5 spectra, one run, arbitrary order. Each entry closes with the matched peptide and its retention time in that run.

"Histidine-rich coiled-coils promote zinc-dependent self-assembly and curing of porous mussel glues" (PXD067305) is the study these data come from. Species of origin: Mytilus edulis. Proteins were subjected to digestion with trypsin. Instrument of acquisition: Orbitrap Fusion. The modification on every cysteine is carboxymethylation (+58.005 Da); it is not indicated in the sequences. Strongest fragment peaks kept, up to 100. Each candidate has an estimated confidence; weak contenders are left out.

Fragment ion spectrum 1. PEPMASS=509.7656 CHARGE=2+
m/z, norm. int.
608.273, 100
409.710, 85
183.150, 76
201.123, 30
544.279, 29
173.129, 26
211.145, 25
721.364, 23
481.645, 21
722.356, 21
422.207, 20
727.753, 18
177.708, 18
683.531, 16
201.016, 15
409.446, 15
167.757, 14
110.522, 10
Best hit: LSPIADM[Oxidation]QK
Reliability: 0.98
Other contenders: none in contention
Matched peaks:
  608.273 y5
  409.710 y7 2+
  183.150 PI-CO internal
  201.123 b2
  544.279 y5-CH4SO
  173.129 a2
  211.145 PI internal
  721.364 y6
  422.207 y3
tR = 28.6 min

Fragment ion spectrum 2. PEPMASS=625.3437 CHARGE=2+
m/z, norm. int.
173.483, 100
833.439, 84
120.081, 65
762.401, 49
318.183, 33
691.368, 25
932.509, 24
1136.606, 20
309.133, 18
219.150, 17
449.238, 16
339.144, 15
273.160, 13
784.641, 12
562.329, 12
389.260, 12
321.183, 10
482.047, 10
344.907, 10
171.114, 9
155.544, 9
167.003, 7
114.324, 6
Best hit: LGFVAAEIQSSK
Reliability: 0.99
Other contenders: none in contention
Matched peaks:
  833.439 y8
  120.081 immonium F
  762.401 y7
  318.183 b3
  691.368 y6
  932.509 y9
  1136.606 y11
  449.238 y4
  562.329 y5
  321.183 y3
  171.114 b2
tR = 45.4 min

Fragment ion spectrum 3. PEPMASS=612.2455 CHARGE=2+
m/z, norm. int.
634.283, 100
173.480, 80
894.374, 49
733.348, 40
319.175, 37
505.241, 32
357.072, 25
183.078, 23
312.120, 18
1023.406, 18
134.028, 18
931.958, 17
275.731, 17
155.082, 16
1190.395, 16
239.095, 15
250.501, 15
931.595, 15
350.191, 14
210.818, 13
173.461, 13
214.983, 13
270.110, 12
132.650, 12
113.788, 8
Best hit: EAECVEADSGR
Reliability: 0.99
Other contenders: none in contention
Matched peaks:
  634.283 y6
  894.374 y8
  733.348 y7
  319.175 y3
  505.241 y5
  183.078 b2-H2O
  312.120 b3-H2O
  1023.406 y9
tR = 26.4 min

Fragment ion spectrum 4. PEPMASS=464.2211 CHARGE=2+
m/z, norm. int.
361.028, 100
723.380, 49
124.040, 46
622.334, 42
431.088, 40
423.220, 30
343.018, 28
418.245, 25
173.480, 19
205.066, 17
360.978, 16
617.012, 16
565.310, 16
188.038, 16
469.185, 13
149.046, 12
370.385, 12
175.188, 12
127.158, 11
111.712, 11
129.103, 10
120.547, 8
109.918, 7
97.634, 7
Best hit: GM[Oxidation]TGFGSVR
Reliability: 0.99
Other contenders: none in contention
Matched peaks:
  723.380 y7
  622.334 y6
  418.245 y4
  205.066 b2
  565.310 y5
tR = 29.4 min

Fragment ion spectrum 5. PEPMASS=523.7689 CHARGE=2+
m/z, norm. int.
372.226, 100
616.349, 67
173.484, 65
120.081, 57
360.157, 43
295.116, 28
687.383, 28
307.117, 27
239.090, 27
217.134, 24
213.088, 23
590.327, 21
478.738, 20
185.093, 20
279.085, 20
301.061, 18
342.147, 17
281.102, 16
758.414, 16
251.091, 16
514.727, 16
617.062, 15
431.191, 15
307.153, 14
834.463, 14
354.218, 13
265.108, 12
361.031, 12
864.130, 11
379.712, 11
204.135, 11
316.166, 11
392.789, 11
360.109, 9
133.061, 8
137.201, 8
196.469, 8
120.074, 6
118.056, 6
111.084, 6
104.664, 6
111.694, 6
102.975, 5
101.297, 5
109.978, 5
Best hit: DPFAPFPAGK
Reliability: 0.99
Other contenders: none in contention
Matched peaks:
  372.226 y4
  616.349 y6
  120.081 immonium F
  360.157 b3
  687.383 y7
  213.088 b2
  185.093 a2
  342.147 b3-H2O
  431.191 b4
  204.135 y2
  316.166 PFA internal
tR = 49.4 min